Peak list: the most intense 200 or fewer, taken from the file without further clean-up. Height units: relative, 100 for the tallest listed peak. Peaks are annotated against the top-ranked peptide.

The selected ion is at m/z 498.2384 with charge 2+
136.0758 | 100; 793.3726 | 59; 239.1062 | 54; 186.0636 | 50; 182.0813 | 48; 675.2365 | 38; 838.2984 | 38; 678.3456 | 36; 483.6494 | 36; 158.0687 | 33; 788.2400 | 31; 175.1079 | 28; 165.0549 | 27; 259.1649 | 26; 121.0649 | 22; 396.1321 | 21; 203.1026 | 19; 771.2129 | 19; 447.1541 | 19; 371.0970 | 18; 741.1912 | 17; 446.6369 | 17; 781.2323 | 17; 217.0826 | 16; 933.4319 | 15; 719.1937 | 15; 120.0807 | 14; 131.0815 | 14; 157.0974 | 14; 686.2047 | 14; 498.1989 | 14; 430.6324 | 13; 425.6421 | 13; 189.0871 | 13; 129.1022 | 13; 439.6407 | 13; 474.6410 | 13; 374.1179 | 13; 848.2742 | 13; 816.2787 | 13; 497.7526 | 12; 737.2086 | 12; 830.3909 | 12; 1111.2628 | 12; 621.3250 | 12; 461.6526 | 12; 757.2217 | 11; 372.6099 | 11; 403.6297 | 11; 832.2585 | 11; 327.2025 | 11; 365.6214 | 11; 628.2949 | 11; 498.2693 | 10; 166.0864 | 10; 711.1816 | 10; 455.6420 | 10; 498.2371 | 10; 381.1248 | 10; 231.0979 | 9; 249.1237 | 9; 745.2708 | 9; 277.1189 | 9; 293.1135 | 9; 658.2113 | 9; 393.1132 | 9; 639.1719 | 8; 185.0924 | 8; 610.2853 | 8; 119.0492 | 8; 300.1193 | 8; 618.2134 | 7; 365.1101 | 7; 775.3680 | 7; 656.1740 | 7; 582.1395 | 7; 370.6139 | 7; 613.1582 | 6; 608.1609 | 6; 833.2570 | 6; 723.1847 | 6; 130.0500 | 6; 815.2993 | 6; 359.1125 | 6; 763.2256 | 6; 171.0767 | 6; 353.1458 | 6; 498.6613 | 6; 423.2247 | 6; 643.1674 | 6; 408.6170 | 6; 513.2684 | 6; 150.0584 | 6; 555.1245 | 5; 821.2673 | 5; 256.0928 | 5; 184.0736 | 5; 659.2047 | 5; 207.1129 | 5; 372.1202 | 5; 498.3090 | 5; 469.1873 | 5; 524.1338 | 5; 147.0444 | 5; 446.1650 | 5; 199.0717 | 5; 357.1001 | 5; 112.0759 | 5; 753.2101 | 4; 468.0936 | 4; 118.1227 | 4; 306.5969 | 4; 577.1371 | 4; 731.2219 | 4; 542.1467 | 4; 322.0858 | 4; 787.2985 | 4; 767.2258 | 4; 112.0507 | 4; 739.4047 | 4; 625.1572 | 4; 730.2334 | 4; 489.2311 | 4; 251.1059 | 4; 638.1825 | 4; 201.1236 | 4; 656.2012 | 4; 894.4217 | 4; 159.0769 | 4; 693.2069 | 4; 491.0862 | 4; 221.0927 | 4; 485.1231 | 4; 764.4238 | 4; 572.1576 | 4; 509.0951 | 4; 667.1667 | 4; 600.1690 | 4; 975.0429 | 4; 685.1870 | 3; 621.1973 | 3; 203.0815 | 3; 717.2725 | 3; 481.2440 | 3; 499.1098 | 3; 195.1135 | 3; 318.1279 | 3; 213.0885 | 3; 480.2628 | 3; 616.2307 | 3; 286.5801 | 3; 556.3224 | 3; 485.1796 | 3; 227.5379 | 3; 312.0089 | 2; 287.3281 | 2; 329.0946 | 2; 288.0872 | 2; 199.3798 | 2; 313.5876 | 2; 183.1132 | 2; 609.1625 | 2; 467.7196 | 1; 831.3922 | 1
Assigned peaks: y1 +F 166.0864, y3 +KE 423.2247, y5 +PT 621.3250, y6 +G 678.3456, y7 +D 793.3726, y8 +T 894.4217, b2 +TT 203.1026, b3 +D 318.1279, b8 830.3909, y2-H2O 277.1189, y7-H2O 775.3680, b2-H2O 185.0924, b3-H2O 300.1193, a2 175.1079, precursor-H2O++ 489.2311, precursor++ 498.2371, Imm-F 120.0807, b8 M+1 831.3922
Peptide matches:
1. TTDGPTKEF	confident
Calculated mass: 994.4607 Da; Precursor error: +1.5 ppm; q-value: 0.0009; Protein's organism: Homo sapiens; Neutral mass: 994.462 Da

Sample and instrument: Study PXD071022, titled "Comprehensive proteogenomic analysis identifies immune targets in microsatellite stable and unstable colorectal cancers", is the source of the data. Source species: Homo sapiens. Recorded for this sample: material: primary tumor tissue (large intestine); clinical group: colorectal adenocarcinoma; extract: HLA class I peptides (W6/32 immunoprecipitation). The peptides were measured without protease digestion. Run on Orbitrap Ascend.